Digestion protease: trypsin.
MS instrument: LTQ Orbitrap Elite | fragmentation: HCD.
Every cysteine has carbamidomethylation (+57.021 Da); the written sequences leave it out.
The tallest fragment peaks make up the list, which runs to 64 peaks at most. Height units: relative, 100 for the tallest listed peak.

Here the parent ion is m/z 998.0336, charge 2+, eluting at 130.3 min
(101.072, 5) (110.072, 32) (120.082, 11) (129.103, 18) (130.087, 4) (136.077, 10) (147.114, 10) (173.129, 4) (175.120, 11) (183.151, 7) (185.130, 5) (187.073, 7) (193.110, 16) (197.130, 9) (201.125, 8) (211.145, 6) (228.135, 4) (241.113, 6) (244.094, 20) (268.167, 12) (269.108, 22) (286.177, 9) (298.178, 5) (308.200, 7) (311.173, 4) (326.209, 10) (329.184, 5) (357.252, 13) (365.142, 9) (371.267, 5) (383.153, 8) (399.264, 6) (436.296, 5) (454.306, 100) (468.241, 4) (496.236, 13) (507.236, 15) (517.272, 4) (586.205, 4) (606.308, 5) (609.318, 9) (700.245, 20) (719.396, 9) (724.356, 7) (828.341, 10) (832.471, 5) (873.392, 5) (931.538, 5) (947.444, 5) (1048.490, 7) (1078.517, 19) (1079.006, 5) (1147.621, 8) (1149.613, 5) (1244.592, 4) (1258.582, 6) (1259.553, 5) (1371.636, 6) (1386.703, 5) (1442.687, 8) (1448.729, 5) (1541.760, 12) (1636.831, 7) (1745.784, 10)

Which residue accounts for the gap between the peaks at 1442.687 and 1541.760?
The match is valine (V): gap 99.073, residue mass 99.068.

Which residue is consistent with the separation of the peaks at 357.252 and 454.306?
The difference is 97.054, which corresponds to proline (P), residue mass 97.053.

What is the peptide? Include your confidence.
HMNLIDSFNDAIAVPPIK (probable, 90%)

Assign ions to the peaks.
y1	147.114
y3	357.252
y4	454.306
b2	269.108
b3	383.153
b4	496.236
b5	609.318
b6	724.356
b12	1371.636
b13	1442.687
b14	1541.760
y1-H2O	129.103
y1-NH3	130.087
y4-H2O	436.296
b3-H2O	365.142
a2	241.113
a4	468.241
internal-PI-CO	183.151
internal-AI	185.130
internal-VP	197.130
internal-PI	211.145
internal-NL	228.135
internal-AVP	268.167
internal-PPI	308.200
immonium H	110.072
immonium F	120.082
Likely also present: DAGLSTSDVSEVILVGGMSR/2 at m/z 997.00, with y1 175.120, b2 187.073, b3 244.094, y5 507.236, y6 606.308, y7 719.396, y11 1147.621, y16 1636.831